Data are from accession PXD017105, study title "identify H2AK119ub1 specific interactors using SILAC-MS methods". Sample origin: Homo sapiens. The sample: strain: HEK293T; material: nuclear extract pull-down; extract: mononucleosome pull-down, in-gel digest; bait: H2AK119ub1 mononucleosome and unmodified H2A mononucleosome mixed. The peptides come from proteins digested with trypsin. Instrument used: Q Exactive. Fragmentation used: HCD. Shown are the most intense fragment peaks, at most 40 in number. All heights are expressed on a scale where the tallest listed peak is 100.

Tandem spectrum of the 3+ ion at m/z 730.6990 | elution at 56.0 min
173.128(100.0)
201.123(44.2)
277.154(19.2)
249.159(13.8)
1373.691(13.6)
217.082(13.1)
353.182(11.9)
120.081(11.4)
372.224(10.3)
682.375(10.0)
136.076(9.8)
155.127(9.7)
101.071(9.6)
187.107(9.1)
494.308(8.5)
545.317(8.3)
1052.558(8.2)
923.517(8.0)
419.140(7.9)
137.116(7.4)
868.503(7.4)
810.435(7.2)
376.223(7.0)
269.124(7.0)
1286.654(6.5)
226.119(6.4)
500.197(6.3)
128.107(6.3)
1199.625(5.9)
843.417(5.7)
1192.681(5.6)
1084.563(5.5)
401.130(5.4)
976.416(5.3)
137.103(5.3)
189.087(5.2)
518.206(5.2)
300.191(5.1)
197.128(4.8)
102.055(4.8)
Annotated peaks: 155.127 -> y1+, 545.317 -> y5+, 682.375 -> y6+, 810.435 -> y7+, 923.517 -> y8+, 1052.558 -> y9+, 1199.625 -> y10+, 1286.654 -> y11+, 1373.691 -> y12+, 201.123 -> b2+, 300.191 -> b3+, 137.116 -> y1-H2O+, 173.128 -> a2+, 187.107 -> int. VS, 189.087 -> int. SE-CO, 217.082 -> int. SE, 419.140 -> int. SESD, 101.071 -> imm(Q), 102.055 -> imm(E), 120.081 -> imm(F)
Peptide matches:
- SIVSESDVSSFEIQHSGFVK(+8.01) (prob. 99%)
Formula: C90[13C]6H148N22[15N]2O34
Matched intensity: 65%
Cleavages seen: 11 of 19
Protein: E3 ubiquitin-protein ligase TRIP12 (TRIP12, Q14669)
Taxon: Homo sapiens
Measured neutral mass: 2189.075 Da
Stretches of unproven order: S1-I2, S4-V8, S16-V19